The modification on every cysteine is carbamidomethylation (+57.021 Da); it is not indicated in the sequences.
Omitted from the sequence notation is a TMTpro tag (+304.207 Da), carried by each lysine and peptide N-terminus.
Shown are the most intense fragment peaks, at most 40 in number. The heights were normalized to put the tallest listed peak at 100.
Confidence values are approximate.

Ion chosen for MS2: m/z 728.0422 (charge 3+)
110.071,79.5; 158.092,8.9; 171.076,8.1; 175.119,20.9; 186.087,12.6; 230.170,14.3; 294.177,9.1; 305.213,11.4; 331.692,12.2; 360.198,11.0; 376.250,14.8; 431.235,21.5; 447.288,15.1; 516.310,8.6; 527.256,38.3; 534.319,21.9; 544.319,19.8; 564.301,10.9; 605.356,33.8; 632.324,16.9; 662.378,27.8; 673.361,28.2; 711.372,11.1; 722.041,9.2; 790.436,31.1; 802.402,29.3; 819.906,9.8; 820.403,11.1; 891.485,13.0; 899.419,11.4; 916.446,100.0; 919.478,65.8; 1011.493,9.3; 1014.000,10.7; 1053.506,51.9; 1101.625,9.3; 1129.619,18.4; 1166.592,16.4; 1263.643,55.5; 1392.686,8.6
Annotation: 110.071 = H immonium; 158.092 = y1-NH3+; 175.119 = y1+; 186.087 = internal GQ; 305.213 = whole tag; 360.198 = y4+; 376.250 = b1+; 431.235 = y5+; 447.288 = b2+; 516.310 = b3-H2O+; 527.256 = y10++; 534.319 = b3+; 544.319 = y6+; 605.356 = b4+; 632.324 = y12++; 662.378 = b5+; 673.361 = y7+; 722.041 = parent-H2O+++; 790.436 = b6+; 802.402 = y8+; 819.906 = b13++; 820.403 = b13++ iso1; 891.485 = a7+; 899.419 = y9-NH3+; 916.446 = y9+; 919.478 = b7+; 1053.506 = y10+; 1101.625 = a9+; 1129.619 = b9+; 1166.592 = y11+; 1263.643 = y12+; 1392.686 = y13+
Best candidate: AASAGQEPLHNEELAGAGR (confident)
Modifications: only the fixed ones
Chemical formula: C85[13C]7H149N27[15N]2O32
Calculated mass: 2181.1099 Da
Precursor error: -2.3 ppm
Matched intensity: 91%
Bonds covered: 16 of 18
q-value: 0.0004
Protein: DDRGK domain-containing protein 1 (DDRGK1, Q96HY6)
Species: Homo sapiens
Neutral mass: 2181.105 Da

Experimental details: Species of origin: Homo sapiens. Proteins were cut into peptides with trypsin. Acquired on Orbitrap Exploris 480 with HCD.